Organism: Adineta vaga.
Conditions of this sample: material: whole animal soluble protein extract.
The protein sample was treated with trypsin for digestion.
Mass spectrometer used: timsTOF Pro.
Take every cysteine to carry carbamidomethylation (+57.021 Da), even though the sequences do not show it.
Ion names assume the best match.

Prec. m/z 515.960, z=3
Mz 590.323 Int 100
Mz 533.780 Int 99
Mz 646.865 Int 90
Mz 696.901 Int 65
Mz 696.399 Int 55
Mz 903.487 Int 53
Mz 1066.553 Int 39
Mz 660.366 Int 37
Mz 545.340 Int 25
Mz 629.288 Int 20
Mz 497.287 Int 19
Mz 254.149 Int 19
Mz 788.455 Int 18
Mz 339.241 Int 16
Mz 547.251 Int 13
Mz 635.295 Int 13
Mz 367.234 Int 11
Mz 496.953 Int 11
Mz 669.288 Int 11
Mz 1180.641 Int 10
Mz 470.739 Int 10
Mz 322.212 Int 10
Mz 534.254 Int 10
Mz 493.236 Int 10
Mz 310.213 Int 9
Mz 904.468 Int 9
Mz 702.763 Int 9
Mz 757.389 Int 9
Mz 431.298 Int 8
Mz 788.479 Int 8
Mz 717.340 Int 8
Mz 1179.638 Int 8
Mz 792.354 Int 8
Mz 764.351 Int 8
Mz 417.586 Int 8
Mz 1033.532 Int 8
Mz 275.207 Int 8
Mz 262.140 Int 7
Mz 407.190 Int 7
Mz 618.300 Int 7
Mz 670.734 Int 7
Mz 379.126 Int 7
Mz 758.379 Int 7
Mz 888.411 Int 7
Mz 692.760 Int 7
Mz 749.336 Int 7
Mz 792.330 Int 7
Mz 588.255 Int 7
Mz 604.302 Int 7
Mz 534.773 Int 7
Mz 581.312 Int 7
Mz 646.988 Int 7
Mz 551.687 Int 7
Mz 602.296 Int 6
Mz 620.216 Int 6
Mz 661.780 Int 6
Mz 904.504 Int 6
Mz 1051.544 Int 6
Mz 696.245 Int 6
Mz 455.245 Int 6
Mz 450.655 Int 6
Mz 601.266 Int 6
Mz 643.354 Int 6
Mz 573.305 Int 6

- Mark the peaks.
  y2 +KK at 275.207 | y4 +GV at 431.298 | y5 +N at 545.340 | y6 +D at 660.366 | y7 +K at 788.455 | y8 +D at 903.487 | y9 +Y at 1066.553 | y9(2+) at 533.780 | y10 +I at 1179.638 | y10(2+) at 590.323 | y11(2+) +I at 646.865 | y12(2+) +V at 696.399 | y13(3+) +P at 496.953 | b3 +GPV at 254.149 | b4 +I at 367.234 | y10-18(2+) at 581.312 | a4 at 339.241 | int. PVI at 310.213 | int. YDK at 407.190 | y13(3+)+i at 497.287 | y12(2+)+i at 696.901 | y10+i at 1180.641

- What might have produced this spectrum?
  * GPVIIYDKDNGVKK, probability 0.99